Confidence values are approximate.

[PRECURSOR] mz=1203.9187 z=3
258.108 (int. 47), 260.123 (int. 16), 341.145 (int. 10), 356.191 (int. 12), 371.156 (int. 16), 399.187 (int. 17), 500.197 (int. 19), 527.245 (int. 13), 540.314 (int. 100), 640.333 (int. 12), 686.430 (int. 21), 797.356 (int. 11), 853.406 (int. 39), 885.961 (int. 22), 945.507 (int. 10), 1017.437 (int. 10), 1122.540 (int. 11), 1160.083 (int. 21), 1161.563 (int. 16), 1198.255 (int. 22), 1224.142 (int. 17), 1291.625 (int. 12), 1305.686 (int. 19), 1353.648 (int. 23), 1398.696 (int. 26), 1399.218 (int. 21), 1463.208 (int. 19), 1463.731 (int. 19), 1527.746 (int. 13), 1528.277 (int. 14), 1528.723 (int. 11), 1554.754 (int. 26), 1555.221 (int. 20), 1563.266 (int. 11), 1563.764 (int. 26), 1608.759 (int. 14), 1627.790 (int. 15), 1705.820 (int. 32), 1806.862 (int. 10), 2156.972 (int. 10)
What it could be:
* NLQEAEEWYKSKFADLSEAANRNNDALRQAK	90%
Modified residues: none
Molecular formula: C155H241N47O53
Share of listed intensity explained: 34%
Bond coverage: 11 of 30
Organism: Homo sapiens
Order not shown by the fragments: N1-Q3, S11-D15, L16-D25, A26-L27, R28-K31
Matched peaks: 1563.764 (y27++ iso1), 1398.696 (y24++), 1554.754 (b27++), 1198.255 (p-NH3+++), 885.961 (y16++), 1160.083 (y21++), 686.430 (y6), 1305.686 (y23++), 1463.208 (y25++), 1224.142 (y22++), 1627.790 (y28++), 1527.746 (y26++), 356.191 (b3), 1563.266 (y27++)

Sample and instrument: Sample source (organism): Homo sapiens. Experimental condition: clinical group: rheumatoid arthritis; material: CD14+ monocytes; method: LC-MS/MS Q Exactive. Digested with trypsin. Tandem mass spectra were obtained by HCD.